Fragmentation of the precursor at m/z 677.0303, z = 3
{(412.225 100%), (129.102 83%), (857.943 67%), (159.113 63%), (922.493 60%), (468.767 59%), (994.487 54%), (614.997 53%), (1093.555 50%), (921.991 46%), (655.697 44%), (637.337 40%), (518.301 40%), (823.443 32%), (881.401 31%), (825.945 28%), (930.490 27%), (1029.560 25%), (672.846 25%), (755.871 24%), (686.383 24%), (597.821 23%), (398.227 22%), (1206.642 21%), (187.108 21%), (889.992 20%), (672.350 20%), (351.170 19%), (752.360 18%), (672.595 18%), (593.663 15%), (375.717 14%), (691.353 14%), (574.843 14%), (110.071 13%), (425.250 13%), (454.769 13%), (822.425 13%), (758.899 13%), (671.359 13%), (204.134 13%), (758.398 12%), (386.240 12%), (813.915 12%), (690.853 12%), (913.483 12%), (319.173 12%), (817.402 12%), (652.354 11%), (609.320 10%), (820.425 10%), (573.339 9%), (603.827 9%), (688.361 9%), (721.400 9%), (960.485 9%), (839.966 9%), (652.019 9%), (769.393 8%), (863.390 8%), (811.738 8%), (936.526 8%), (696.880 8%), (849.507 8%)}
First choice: SVKAQTAHIVLEDGTKM[Oxidation]KG
Match confidence: 99%
Alternatives: none
Cleavages seen: 13 of 18 | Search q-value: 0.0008 | Protein: Carbamoyl-phosphate synthase [ammonia], mitochondrial (CPS1, P31327) | Position in protein: 40-58 | Order taken from the database: S1-V2, T6-A7, G14-K16, K18-G19
Peaks accounted for:
110.071,immonium H
159.113,a2
187.108,b2
204.134,y2
319.173,y6^2
351.170,y3
386.240,b4
412.225,b8^2
468.767,b9^2
518.301,b10^2
573.339,y6-CH4SO
574.843,b11^2
603.827,y11^2
614.997,y17^3
637.337,y6
655.697,precursor-CH4SO^3
671.359,precursor-NH3^3
672.350,y12^2
672.846,y12^2 isotope
686.383,b7
688.361,b13-NH3^2
696.880,b13^2
752.360,y7
758.398,y14^2
758.899,y14^2 isotope
813.915,y15-NH3^2
817.402,y8-CH4SO
822.425,y15^2
823.443,b8
825.945,y16-CH4SO^2
839.966,b16^2
857.943,y16^2
863.390,y8-H2O
881.401,y8
889.992,y17-CH4SO^2
913.483,b17^2
921.991,y17^2
922.493,y17^2 isotope
930.490,y9-CH4SO
936.526,b9
994.487,y9
1029.560,y10-CH4SO
1093.555,y10
1206.642,y11

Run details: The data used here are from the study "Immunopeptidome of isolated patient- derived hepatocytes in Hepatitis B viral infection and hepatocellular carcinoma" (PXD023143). Biological source: Homo sapiens. Sample conditions: extract: HLA-I bound peptides (immunoprecipitation). The spectra come from peptides that were not subjected to protease digestion. MS2 spectra: HCD, acquired on Orbitrap Fusion Lumos.